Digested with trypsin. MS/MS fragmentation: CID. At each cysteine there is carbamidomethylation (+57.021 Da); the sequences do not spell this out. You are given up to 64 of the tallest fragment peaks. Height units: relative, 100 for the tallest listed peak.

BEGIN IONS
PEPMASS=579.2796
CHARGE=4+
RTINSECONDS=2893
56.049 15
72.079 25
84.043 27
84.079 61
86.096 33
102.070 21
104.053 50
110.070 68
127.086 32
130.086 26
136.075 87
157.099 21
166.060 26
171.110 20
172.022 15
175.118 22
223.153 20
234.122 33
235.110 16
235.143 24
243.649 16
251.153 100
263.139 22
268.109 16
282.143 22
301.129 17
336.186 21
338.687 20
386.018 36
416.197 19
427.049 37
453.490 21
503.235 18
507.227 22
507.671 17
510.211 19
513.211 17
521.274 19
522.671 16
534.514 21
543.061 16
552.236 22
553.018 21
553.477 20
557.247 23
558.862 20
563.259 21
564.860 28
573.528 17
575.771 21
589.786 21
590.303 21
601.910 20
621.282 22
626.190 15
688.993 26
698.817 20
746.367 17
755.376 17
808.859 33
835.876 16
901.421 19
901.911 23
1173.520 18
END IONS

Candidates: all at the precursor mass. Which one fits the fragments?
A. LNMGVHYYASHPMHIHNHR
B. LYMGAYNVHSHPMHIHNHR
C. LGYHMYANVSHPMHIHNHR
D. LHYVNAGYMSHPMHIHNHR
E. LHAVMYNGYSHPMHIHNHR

D, LHYVNAGYMSHPMHIHNHR. Matches among the b and y ions: 5 for A, 4 for B, 5 for C, 10 for D and 5 for E.

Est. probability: 99%
Peak labels: immonium V = 72.079, immonium L/I = 86.096, immonium M = 104.053, immonium H = 110.070, immonium Y = 136.075, y(1)+ = 175.118, a(2)+ = 223.153, b(2)+ = 251.153, y(4)++ = 282.143, y(5)++ = 338.687, y(14)+++ = 563.259, y(9)++ = 589.786, y(11)++ = 698.817, b(7)+ = 755.376, y(13)++ = 808.859, y(14)-NH3++ = 835.876, y(15)++ = 901.421